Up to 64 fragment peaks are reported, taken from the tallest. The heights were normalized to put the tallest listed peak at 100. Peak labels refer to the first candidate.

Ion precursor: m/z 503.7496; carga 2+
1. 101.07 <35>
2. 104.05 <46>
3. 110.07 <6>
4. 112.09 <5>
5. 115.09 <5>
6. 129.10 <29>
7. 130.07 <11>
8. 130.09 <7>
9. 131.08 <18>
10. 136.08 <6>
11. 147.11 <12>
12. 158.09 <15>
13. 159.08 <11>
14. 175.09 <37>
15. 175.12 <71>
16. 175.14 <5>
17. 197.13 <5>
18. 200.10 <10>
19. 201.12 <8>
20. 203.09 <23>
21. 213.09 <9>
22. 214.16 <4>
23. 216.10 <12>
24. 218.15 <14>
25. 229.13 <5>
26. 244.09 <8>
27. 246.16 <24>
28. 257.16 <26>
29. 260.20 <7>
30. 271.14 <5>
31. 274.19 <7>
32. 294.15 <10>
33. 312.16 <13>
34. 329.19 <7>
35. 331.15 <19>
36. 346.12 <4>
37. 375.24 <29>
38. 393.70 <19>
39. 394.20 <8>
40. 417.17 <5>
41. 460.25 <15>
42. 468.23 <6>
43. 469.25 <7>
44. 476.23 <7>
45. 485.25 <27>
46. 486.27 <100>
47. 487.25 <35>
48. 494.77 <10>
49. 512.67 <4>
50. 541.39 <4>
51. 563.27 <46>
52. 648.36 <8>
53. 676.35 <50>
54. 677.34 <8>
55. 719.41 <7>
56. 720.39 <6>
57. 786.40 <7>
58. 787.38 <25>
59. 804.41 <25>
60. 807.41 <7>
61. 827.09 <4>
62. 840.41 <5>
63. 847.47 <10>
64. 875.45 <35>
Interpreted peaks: [(147.11, "y1+ +K"), (218.15, "y2+ +A"), (476.23, "y4+ +EE"), (563.27, "y5+ +S"), (676.35, "y6+ +I"), (804.41, "y7+ +Q"), (875.45, "y8+ +A"), (203.09, "b2+ +MA"), (331.15, "b3+ +Q"), (129.10, "y1-H2O+"), (130.09, "y1-NH3+"), (201.12, "y2-NH3+"), (329.19, "y3-H2O+"), (786.40, "y7-H2O+"), (787.38, "y7-NH3+"), (393.70, "y7-H2O++"), (394.20, "y7-NH3++"), (175.09, "a2+"), (346.12, "int. SEE"), (417.17, "int. SEEA"), (101.07, "Imm-Q"), (104.05, "Imm-M")]
Match: MAQISEEAK
ID confidence: 0.99
Modified residues: none
Molecular formula: C41H71N11O16S
Precursor error: +4.5 ppm
Intensity explained: 44%
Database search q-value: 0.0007
Protein match: FCD domain-containing protein (GFC01_00330, A0A6N7IL96)
Residues whose order the peaks leave open: none

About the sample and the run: This sample is of Desulfofundulus sp. TPOSR origin. Proteins were cut into peptides with trypsin. The instrument in this experiment was Orbitrap Exploris 480; ions were fragmented by HCD.